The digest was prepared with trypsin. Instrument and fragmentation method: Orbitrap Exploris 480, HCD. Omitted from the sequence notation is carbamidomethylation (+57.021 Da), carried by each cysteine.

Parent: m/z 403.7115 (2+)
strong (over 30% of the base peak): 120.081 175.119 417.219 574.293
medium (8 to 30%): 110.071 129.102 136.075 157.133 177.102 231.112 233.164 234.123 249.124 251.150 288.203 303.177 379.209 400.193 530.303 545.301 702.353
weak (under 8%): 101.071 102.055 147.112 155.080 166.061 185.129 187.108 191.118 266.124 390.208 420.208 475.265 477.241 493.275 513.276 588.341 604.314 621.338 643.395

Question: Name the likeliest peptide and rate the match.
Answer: EFLNGAR
Confidence: 99%

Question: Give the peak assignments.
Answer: 102.055 [a1]; 120.081 [Imm-F]; 175.119 [y1]; 249.124 [a2]; 303.177 [y3]; 400.193 [y4-NH3]; 417.219 [y4]; 513.276 [y5-NH3]; 530.303 [y5]

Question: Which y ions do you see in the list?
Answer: y1, y3, y4 and y5.

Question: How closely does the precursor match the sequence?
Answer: Calculation gives m/z 403.7114, hence an error of +0.2 ppm.